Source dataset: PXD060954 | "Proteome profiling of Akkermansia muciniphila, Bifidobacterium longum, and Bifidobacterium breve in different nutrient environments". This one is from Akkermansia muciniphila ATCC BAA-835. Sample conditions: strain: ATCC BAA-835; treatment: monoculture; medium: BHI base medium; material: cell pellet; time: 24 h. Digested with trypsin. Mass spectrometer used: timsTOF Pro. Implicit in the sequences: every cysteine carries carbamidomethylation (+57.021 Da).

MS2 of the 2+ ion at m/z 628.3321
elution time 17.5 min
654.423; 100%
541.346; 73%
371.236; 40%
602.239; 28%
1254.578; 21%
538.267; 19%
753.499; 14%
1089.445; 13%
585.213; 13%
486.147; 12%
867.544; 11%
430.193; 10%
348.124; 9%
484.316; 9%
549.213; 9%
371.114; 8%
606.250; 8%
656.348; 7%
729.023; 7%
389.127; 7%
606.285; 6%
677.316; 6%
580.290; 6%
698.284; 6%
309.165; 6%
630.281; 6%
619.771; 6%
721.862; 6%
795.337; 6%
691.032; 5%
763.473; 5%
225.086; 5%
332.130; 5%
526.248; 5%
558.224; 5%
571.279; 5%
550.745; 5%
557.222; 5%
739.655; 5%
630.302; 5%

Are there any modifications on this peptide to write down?
No.

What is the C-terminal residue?
Arginine, written R.

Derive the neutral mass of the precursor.
1254.650 Da, obtained as 2 × (m/z − 1.00728).

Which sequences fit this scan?
GDTDNVIGLPVR
Certainty: 0.99
Other contenders: none

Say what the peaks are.
371.114 b4-H2O | 371.236 y3 | 389.127 b4 | 430.193 int(TDNV) | 484.316 y4 | 486.147 b5-NH3 | 541.346 y5 | 585.213 b6-NH3 | 602.239 b6 | 654.423 y6 | 698.284 b7-NH3 | 753.499 y7 | 867.544 y8

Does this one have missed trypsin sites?
No missed cleavages.

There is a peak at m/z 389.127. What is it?
The signal at m/z 389.127 is annotated b4: the first 4 residues (GDTD), charge 1+.

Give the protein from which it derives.
dTTP/UTP pyrophosphatase (Amuc_0586, B2UPE6), residues 165 to 176.

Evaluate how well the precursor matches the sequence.
Calculated m/z 628.3357 implies an error of -5.7 ppm.